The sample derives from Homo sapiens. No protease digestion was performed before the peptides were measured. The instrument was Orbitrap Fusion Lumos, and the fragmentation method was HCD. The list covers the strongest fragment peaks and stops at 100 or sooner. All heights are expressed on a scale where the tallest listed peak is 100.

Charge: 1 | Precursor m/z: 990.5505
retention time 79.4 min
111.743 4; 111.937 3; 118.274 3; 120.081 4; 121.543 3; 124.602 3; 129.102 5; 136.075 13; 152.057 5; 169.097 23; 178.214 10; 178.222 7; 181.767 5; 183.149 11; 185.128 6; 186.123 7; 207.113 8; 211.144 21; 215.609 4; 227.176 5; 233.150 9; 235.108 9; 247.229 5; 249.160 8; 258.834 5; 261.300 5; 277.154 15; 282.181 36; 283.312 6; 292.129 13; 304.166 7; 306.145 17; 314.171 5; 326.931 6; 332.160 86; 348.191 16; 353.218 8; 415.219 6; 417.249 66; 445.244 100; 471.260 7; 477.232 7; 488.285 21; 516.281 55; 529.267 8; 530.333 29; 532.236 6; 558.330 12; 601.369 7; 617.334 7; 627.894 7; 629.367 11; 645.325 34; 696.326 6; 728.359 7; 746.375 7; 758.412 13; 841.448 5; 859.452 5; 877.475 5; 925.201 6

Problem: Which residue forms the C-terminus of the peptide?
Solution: Leucine or isoleucine, L/I.

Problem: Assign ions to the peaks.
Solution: y2+ (233.150), y8+ (877.475), b2+ (211.144), b3+ (282.181), b4+ (445.244), b5+ (558.330), b6+ (629.367), b7+ (758.412), b8+ (859.452), y4-H2O+ (415.219), b8-H2O+ (841.448), a2+ (183.149), a4+ (417.249), a5+ (530.333), a6+ (601.369), LAE internal (314.171), PAY internal (332.160), AYL internal (348.191), YLAE internal (477.232), PAYLA internal (516.281), PAYLAE internal (645.325), immonium Y (136.075)

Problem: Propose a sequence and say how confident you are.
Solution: IPAYLAETL (near certain, 99%)

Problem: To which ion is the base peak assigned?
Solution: At m/z 445.244: b4+, corresponding to the first 4 residues (IPAY), charge 1+.

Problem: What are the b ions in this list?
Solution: b2, b3, b4, b5, b6, b7 and b8.